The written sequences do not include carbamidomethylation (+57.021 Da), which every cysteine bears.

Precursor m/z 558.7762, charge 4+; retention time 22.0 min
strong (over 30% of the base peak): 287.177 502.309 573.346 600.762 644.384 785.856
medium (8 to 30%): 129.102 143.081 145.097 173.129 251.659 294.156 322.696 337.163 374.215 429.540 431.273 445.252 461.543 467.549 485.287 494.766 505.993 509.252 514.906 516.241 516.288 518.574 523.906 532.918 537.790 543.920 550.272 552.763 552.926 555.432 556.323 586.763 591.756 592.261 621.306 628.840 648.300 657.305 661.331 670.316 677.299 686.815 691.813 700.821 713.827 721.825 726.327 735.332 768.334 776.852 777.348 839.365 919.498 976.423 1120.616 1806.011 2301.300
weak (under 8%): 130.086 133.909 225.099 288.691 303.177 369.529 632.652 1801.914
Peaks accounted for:
573.346	y5
502.309	y4
644.384	y6
287.177	y5^2
600.762	b11^2
785.856	b15-18^2
735.332	b14-18^2
431.273	y3
337.163	b3
691.813	b13-18^2
648.300	b12-18^2
657.305	b12^2
919.498	y9
768.334	b7
251.659	y4^2
628.840	y12^2
976.423	b9
129.102	y1-18
467.549	b13^3
700.821	b13^2
143.081	AA internal
839.365	b8
556.323	y5-17
485.287	y4-17
591.756	b11-18^2
322.696	y6^2
225.099	HS internal
632.652	y18^3
130.086	y1-17
Likeliest peptide: [+43.0058]-GVHSNTEAHHSISSTAAAQRK
Conf.: 0.85
Other contenders: anything else (prob. 0.15)
Modifications: carbamylation on the N-terminus
Chemical formula: C90H146N34O33
Mass error: -1.5 ppm
Explained intensity: 61%
Bonds covered: 11 of 20
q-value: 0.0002
Taxon: Trichoplusia ni

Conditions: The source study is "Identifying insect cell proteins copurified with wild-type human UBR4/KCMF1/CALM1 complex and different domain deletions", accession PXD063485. Species: Trichoplusia ni. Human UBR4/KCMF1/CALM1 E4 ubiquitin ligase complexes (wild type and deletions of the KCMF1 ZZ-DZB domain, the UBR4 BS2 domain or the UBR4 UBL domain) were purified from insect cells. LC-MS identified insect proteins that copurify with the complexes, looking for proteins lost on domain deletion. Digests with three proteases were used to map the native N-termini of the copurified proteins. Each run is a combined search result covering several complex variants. The sample: strain: High Five cells; material: purified recombinant human UBR4/KCMF1/CALM1 complex with copurified insect proteins; extract: HisTrap affinity and size-exclusion purification. Protein cleavage by trypsin. Acquired on Orbitrap Exploris 480 with HCD.